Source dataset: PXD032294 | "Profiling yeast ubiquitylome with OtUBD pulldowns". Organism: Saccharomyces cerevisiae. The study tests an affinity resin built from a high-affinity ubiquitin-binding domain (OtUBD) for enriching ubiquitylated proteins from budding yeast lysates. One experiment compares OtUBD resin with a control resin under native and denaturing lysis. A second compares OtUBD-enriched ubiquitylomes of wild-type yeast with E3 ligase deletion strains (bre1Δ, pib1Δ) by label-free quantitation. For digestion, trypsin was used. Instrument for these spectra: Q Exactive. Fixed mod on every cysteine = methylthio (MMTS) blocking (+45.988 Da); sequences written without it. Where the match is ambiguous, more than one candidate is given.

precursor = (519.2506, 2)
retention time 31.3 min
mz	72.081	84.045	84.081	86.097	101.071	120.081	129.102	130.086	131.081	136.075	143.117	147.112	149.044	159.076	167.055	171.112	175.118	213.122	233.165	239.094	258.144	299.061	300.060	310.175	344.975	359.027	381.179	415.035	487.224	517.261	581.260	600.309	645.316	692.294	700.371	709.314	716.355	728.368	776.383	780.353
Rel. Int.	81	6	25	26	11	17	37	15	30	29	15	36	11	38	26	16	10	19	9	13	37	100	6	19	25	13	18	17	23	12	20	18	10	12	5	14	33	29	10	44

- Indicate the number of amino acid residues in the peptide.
  10 residues long.

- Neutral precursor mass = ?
  Take the m/z, subtract 1.00728, multiply what remains by 2, and you get 1036.487 Da.

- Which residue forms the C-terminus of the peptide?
  K (lysine).

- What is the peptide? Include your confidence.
  SAVAQAESM[Oxidation]K 99%

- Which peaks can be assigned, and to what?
  y1 (147.112) | y3 (381.179) | y5 (581.260) | y6 (709.314) | y7 (780.353) | b2 (159.076) | b3 (258.144) | y1-H2O (129.102) | y1-NH3 (130.086) | y5-CH4SO (517.261) | y6-CH4SO (645.316) | y6-NH3 (692.294) | y7-CH4SO (716.355) | a2 (131.081) | V immonium (72.081) | E-H2O immonium (84.045) | K-NH3 immonium (84.081) | Q immonium (101.071)

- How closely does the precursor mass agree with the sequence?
  Calc. m/z 519.2502, error +0.7 ppm.

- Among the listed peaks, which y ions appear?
  y1, y3, y5, y6 and y7.